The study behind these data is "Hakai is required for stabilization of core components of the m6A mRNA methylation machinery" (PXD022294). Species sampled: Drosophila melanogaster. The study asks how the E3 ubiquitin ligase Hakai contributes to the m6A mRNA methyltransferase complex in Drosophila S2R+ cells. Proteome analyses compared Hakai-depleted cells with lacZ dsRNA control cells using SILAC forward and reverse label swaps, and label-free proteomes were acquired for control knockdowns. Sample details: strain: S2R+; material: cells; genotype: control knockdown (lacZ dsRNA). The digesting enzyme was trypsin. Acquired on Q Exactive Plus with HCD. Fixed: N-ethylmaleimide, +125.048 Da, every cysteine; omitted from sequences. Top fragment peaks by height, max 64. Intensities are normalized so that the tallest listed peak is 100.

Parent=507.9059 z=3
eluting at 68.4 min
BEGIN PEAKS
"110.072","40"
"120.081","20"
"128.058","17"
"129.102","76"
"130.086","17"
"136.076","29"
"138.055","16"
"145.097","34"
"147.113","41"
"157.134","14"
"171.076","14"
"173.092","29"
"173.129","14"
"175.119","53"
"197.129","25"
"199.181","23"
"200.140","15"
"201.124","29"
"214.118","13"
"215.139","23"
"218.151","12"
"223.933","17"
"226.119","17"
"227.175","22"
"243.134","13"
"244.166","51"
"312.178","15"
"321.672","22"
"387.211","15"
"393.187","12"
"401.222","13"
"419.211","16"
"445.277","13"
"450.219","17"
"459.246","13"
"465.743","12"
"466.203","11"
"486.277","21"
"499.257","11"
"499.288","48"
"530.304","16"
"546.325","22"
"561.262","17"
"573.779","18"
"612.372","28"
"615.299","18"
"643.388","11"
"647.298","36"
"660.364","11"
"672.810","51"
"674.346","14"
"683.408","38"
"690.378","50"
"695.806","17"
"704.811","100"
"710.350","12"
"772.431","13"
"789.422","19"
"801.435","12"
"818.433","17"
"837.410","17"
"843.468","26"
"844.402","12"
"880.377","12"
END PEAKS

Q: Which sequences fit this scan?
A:
  IDM[Oxidation]SEEKDVFHR, 0.99

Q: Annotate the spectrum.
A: 110.072 immonium H; 120.081 immonium F; 175.119 y1; 201.124 a2; 312.178 y2; 401.222 y6++; 459.246 y3; 465.743 y7++; 573.779 y9++; 615.299 y10-CH4SO++; 647.298 y10++; 672.810 y11-CH4SO++; 695.806 y11-H2O++; 704.811 y11++; 801.435 y6